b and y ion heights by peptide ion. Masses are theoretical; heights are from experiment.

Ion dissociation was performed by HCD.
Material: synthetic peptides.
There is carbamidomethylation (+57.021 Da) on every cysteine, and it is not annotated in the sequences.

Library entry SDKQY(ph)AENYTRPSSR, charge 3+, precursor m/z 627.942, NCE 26
175.12 (28) (y1)
331.16 (111) (b3)
433.73 (83) (y7^2+)
446.24 (139) (y4)
459.22 (166) (b4)
490.75 (333) (y8^2+)
555.27 (194) (y9^2+)
590.79 (388) (y10^2+)
702.25 (111) (b5)
712.30 (999) (y11^2+)
718.80 (83) (b11^2+)
767.32 (194) (b12^2+)
773.29 (28) (b6)
776.33 (860) (y12^2+)
840.38 (111) (y13^2+)
902.33 (111) (b7)

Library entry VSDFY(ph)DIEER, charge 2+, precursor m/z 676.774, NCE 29
175.12 (140) (y1)
187.11 (240) (b2)
302.13 (250) (b3)
304.16 (260) (y2)
433.20 (330) (y3)
449.20 (20) (b4)
526.21 (589) (y7^2+)
546.29 (230) (y4)
583.72 (240) (y8^2+)
627.24 (240) (y9^2+)
661.32 (480) (y5)
692.23 (30) (b5)
807.26 (40) (b6)
904.34 (999) (y6)
1051.41 (579) (y7)
1166.44 (739) (y8)
1253.47 (609) (y9)

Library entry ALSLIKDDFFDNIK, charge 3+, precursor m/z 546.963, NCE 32
147.11 (370) (y1)
185.13 (659) (b2)
260.20 (170) (y2)
272.16 (100) (b3)
318.67 (30) (y5^2+)
374.24 (230) (y3)
385.24 (30) (b4)
489.27 (250) (y4)
498.33 (20) (b5)
507.23 (10) (y8^2+)
571.28 (420) (y9^2+)
627.82 (370) (y10^2+)
636.34 (310) (y5)
684.36 (110) (y11^2+)
727.88 (999) (y12^2+)
783.40 (150) (y6)
784.42 (110) (y13^2+)
856.48 (80) (b8)
898.43 (150) (y7)
1013.46 (470) (y8)
1141.55 (360) (y9)
1254.64 (70) (y10)

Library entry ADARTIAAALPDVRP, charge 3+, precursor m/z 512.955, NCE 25
292.16 (559) (y5^2+)
348.71 (60) (y6^2+)
350.19 (20) (b7^2+)
371.24 (240) (y3)
385.71 (140) (b8^2+)
421.23 (180) (b9^2+)
477.77 (20) (b10^2+)
486.27 (60) (y4)
583.32 (999) (y5)
628.34 (20) (b6)
696.40 (50) (y6)
699.38 (60) (b7)
767.44 (30) (y7)
770.42 (140) (b8)
841.45 (500) (b9)
954.54 (130) (b10)

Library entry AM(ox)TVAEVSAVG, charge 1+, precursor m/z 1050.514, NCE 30
219.08 (577) (b2)
320.13 (711) (b3)
419.20 (903) (b4)
490.23 (500) (b5)
619.28 (999) (b6)
718.34 (519) (b7)
805.38 (346) (b8)
876.41 (423) (b9)

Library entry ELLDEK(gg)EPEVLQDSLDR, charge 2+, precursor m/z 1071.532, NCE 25
175.12 (70) (y1)
243.13 (90) (b2)
290.15 (30) (y2)
356.22 (20) (b3)
403.23 (20) (y3)
471.24 (40) (b4)
490.26 (120) (y4)
600.29 (110) (b5)
605.29 (100) (y5)
733.35 (140) (y6)
771.89 (50) (y12^2+)
836.41 (90) (y13^2+)
842.43 (150) (b6)
846.43 (250) (y7)
893.93 (120) (y14^2+)
945.50 (80) (y8)
950.47 (120) (y15^2+)
971.47 (330) (b7)
1007.01 (20) (y16^2+)
1074.54 (30) (y9)
1171.60 (999) (y10)
1197.56 (20) (b9)
1296.63 (50) (b10)
1300.64 (290) (y11)
1409.72 (30) (b11)
1537.77 (10) (b12)
1542.78 (70) (y12)
1652.80 (10) (b13)
1671.82 (20) (y13)
1786.85 (30) (y14)

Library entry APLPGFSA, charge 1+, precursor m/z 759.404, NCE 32
169.10 (110) (b2)
177.09 (40) (y2)
282.18 (50) (b3)
324.16 (60) (y3)
379.23 (20) (b4)
381.18 (20) (y4)
436.26 (20) (b5)
478.23 (999) (y5)
583.32 (50) (b6)
591.31 (60) (y6)
670.36 (20) (b7)
688.37 (30) (y7)

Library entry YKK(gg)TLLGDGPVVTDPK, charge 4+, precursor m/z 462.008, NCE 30
147.11 (110) (y1)
244.17 (999) (y2)
292.17 (20) (b2)
359.19 (30) (y3)
431.26 (20) (b6^2+)
459.77 (10) (b7^2+)
460.24 (150) (y4)
517.29 (50) (b8^2+)
534.30 (10) (b3)
545.80 (150) (b9^2+)
559.31 (230) (y5)
561.32 (10) (y15^3+)
594.32 (40) (b10^2+)
635.35 (20) (b4)
658.38 (50) (y6)
748.44 (40) (b5)
861.52 (30) (b6)
918.54 (10) (b7)

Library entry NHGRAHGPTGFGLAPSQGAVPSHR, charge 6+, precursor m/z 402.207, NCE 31
175.12 (270) (y1)
248.63 (260) (y4^2+)
252.11 (110) (b2)
298.17 (20) (y5^2+)
312.18 (80) (y2)
337.17 (40) (b6^2+)
362.20 (20) (y7^2+)
365.68 (260) (b7^2+)
378.18 (10) (b11^3+)
397.19 (40) (b12^3+)
399.21 (230) (y3)
414.20 (40) (b8^2+)
464.73 (40) (b9^2+)
465.23 (50) (b4)
493.24 (330) (b10^2+)
496.26 (999) (y4)
518.27 (50) (y10^2+)
536.27 (30) (b5)
553.79 (70) (y11^2+)
566.77 (90) (b11^2+)
595.28 (569) (b12^2+)
638.32 (70) (b20^3+)
651.83 (100) (b13^2+)
666.37 (40) (y6)
673.33 (110) (b6)
687.34 (30) (b14^2+)
723.39 (160) (y7)
730.35 (80) (b7)
851.45 (30) (y8)
938.48 (70) (y9)

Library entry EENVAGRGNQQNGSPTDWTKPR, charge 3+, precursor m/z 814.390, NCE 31
175.12 (100) (y1)
259.09 (100) (b2)
272.17 (250) (y2)
373.14 (230) (b3)
500.76 (480) (y8^2+)
544.28 (90) (y9^2+)
687.39 (390) (y5)
814.89 (619) (y14^2+)
903.47 (100) (y7)
949.96 (350) (y17^2+)
985.48 (699) (y18^2+)
1000.52 (999) (y8)
1035.02 (210) (y19^2+)
1055.49 (130) (b10)
1092.04 (270) (y20^2+)
1144.57 (110) (y10)
1183.55 (120) (b11)
1441.64 (190) (b14)

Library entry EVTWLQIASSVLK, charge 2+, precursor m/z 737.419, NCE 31
147.11 (240) (y1)
229.12 (330) (b2)
260.20 (340) (y2)
330.17 (260) (b3)
359.27 (90) (y3)
446.30 (150) (y4)
516.25 (100) (b4)
533.33 (380) (y5)
604.37 (719) (y6)
717.45 (579) (y7)
845.51 (939) (y8)
958.59 (999) (y9)
1144.67 (360) (y10)
1245.72 (340) (y11)